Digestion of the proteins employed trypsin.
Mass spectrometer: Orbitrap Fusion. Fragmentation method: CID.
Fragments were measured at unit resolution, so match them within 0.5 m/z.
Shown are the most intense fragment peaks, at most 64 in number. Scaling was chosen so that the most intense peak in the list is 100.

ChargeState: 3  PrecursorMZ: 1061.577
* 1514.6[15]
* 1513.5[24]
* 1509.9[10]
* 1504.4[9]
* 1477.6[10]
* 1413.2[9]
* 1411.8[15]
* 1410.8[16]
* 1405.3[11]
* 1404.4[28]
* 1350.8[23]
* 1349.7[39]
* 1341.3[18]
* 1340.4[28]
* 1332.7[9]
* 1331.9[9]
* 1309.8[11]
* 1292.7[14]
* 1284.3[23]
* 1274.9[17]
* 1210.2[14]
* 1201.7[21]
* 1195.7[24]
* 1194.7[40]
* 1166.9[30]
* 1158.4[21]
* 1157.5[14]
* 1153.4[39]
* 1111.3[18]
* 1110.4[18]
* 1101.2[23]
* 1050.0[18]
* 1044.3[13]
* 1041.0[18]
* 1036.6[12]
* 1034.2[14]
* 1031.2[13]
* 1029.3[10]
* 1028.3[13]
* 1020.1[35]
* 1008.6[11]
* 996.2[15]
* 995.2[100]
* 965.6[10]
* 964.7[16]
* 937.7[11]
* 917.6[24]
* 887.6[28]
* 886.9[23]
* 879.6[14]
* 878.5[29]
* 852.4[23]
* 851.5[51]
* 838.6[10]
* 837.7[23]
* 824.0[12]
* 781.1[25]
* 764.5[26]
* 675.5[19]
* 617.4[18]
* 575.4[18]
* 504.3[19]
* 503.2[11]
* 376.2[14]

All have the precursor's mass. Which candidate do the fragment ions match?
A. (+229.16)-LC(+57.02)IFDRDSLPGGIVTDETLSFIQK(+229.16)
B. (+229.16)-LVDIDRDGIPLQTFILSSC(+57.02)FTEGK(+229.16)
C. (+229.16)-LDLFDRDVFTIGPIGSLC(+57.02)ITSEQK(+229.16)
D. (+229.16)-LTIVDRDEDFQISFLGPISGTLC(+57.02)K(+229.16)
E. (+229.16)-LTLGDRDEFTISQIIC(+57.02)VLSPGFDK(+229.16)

The peptide is (+229.16)-LC(+57.02)IFDRDSLPGGIVTDETLSFIQK(+229.16) (A). In terms of matched b and y ions, the counts are 29 for A, 3 for B, 7 for C, 6 for D and 5 for E.

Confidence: 0.99
Assignments:
y1	376.2
y2	504.3
y3	617.4
y4	764.5
y5	851.5
y6	964.7
y8	1194.7
y9	1309.8
y10	1410.8
y11	1509.9
y15^2	917.6
y19^2	1153.4
y21^2	1284.3
b2	503.2
b5	878.5
b7^2	575.4
b9	1349.7
b9^2	675.5
b12^2	781.1
b13^2	837.7
b14^2	886.9
b15^2	937.7
b16^2	995.2
b19^2	1166.9
b20^2	1210.2
b22^2	1340.4
b23^2	1404.4
y9-17	1292.7
b18-18^2	1101.2
y5 isotope	852.4
b5 isotope	879.6
y6 isotope	965.6
y8 isotope	1195.7
b9 isotope	1350.8
y10 isotope	1411.8